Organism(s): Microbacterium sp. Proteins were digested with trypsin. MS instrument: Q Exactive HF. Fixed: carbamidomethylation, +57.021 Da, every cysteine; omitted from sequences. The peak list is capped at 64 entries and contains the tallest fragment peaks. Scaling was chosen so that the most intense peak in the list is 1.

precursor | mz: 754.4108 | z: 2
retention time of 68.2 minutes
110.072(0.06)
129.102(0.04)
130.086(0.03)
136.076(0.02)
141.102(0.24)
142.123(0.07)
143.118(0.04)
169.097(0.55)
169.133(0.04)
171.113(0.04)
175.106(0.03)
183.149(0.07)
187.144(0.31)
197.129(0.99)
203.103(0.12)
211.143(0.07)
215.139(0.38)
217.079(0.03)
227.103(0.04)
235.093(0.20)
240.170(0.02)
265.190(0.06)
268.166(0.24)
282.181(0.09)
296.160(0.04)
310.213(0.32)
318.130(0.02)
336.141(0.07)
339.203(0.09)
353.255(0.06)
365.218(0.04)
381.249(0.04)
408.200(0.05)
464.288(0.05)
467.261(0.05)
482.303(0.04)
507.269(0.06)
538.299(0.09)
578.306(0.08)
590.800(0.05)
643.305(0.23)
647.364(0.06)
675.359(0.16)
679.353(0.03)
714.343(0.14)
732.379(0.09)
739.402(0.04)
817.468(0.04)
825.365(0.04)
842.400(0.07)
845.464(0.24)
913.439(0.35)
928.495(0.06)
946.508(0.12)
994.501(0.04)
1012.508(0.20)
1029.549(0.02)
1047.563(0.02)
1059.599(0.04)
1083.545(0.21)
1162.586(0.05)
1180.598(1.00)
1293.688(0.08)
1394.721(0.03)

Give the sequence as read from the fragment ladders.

The 2+ precursor ion, m/z 754.4108, has neutral mass 1506.807 Da.

With water plus a proton (19.018) as the starting point, the y ladder from the C-terminus reads:
y2 235.093: +216.075 = possibly D + T, or E + S
y3 336.141: +101.048 = T
y? 643.305: +307.164 = an unread stretch
y? 714.343: +71.038 = A
y? 842.400: +128.057 = Q
y? 913.439: +71.039 = A
y? 1012.508: +99.069 = V
y? 1083.545: +71.037 = A
y? 1180.598: +97.053 = P
y? 1293.688: +113.090 = L/I
y? 1394.721: +101.033 = T
Between the last y ion and the whole peptide (MH+): 113.09 = L/I

Take a proton (1.007) as the start and read the b series from the N-terminus:
b2 215.139: +214.132 = possibly L/I + T
b? 1059.599: +844.460 = an unread stretch

The complement of y 643.305 lies 194.08 from b 1059.599: possibly G + H
The complement of y 336.141 lies 113.08 from b 1059.599: L/I

Combined: LTLPAVAQA[194.08]LT[216.075]. These steps give only the mass of each gap. L is written for L/I.

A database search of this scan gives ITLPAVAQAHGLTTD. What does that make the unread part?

194.08 = HG (calculated 194.080)
216.075 = TD (calculated 216.075)
Its calculated mass is 1506.804 Da, and the precursor gives 1506.807.

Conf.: 0.99
Peak identities: 235.093 is y(2)+, 336.141 is y(3)+, 643.305 is y(6)+, 714.343 is y(7)+, 842.400 is y(8)+, 913.439 is y(9)+, 1012.508 is y(10)+, 1083.545 is y(11)+, 1180.598 is y(12)+, 590.800 is y(12)++, 1293.688 is y(13)+, 1394.721 is y(14)+, 215.139 is b(2)+, 1059.599 is b(11)+, 217.079 is y(2)-H2O+, 318.130 is y(3)-H2O+, 994.501 is y(10)-H2O+, 1162.586 is y(12)-H2O+, 197.129 is b(2)-H2O+, 310.213 is b(3)-H2O+, 187.144 is a(2)+, 141.102 is PA-CO internal, 143.118 is AV-CO internal, 169.097 is PA internal, 171.113 is AV internal, 175.106 is TT-CO internal, 183.149 is LP-CO internal, 203.103 is TT internal, 211.143 is LP internal, 268.166 is PAV internal, 282.181 is LPA internal, 339.203 is PAVA internal, 381.249 is LPAV internal, 408.200 is AQAH internal, 467.261 is PAVAQ internal, 538.299 is PAVAQA internal, 110.072 is immonium H